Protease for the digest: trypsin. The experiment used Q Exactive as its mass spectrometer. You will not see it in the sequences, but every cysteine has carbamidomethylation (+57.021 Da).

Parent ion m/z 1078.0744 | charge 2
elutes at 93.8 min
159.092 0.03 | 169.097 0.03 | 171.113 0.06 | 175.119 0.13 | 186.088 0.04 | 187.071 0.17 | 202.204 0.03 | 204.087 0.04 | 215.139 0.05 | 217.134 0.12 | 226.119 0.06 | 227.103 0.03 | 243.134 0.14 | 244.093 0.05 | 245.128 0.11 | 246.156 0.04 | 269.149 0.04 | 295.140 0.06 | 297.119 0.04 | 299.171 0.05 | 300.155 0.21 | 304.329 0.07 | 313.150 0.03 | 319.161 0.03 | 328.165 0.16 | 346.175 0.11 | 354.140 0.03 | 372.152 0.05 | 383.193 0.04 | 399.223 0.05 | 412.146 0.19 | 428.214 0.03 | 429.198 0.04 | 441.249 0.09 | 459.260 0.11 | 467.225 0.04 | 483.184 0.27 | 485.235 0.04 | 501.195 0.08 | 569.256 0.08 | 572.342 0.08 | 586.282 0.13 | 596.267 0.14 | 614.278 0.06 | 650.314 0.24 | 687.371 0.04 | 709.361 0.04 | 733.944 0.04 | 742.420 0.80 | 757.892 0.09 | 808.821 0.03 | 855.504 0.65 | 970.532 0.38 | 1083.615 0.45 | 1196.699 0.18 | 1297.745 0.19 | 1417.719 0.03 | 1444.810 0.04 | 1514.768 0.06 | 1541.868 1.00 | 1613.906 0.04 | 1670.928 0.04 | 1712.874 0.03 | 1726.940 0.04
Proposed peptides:
1. LEGEGGAPFTIIDLPATNIAR	99%
Modified residues: none
Theoretical neutral mass: 2154.1321 Da
Precursor neutral mass: 2154.134 Da
Stretches of unproven order: L1-E2, G5-A7, P15-I19
Ions assigned:
  1541.868 y14
  742.420 y7
  855.504 y8
  1083.615 y10
  970.532 y9
  300.155 b3
  1297.745 y12
  1196.699 y11
  187.071 EG internal
  328.165 PFT-H2O internal
  596.267 b7-H2O
  243.134 b2
  175.119 y1
  586.282 a7
  217.134 PF-CO internal
  245.128 PF internal
  346.175 PFT internal
  459.260 PFTI internal
  572.342 PFTII internal
  226.119 GAP internal
  614.278 b7
  215.139 a2
  244.093 GEG internal
  299.171 NIA internal
  246.156 y2
  687.371 PFTIID internal
  1726.940 y17
  429.198 b4
  186.088 GGA internal
  1444.810 y13
  169.097 AP internal